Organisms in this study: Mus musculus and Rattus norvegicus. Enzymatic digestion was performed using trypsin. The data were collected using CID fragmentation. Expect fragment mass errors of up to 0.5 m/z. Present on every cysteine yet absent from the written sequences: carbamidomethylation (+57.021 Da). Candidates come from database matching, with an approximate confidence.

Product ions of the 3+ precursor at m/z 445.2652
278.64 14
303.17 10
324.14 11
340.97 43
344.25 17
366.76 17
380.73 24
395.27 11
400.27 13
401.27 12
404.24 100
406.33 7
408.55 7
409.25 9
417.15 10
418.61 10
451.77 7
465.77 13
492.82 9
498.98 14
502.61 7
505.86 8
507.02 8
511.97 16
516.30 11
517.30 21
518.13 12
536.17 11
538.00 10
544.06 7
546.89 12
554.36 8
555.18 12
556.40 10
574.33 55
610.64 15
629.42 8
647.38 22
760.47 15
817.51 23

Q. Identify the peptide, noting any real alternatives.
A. {"LKYLELGITQR": "confident"}

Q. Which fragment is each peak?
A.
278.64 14 ?
303.17 10 y2
324.14 11 b5++
340.97 43 ?
344.25 17 y6++
366.76 17 ?
380.73 24 b6++
395.27 11 ?
400.27 13 ?
401.27 12 ?
404.24 100 y3
406.33 7 ?
408.55 7 y7++
409.25 9 ?
417.15 10 ?
418.61 10 ?
451.77 7 ?
465.77 13 b8++ or y8++
492.82 9 ?
498.98 14 ?
502.61 7 ?
505.86 8 ?
507.02 8 ?
511.97 16 ?
516.30 11 b9++
517.30 21 y4
518.13 12 ?
536.17 11 ?
538.00 10 ?
544.06 7 ?
546.89 12 y9++
554.36 8 ?
555.18 12 ?
556.40 10 ?
574.33 55 y5
610.64 15 ?
629.42 8 b5-H2O
647.38 22 b5
760.47 15 b6
817.51 23 b7

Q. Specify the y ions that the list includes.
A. y2, y3, y4, y5, y6, y7 and y9.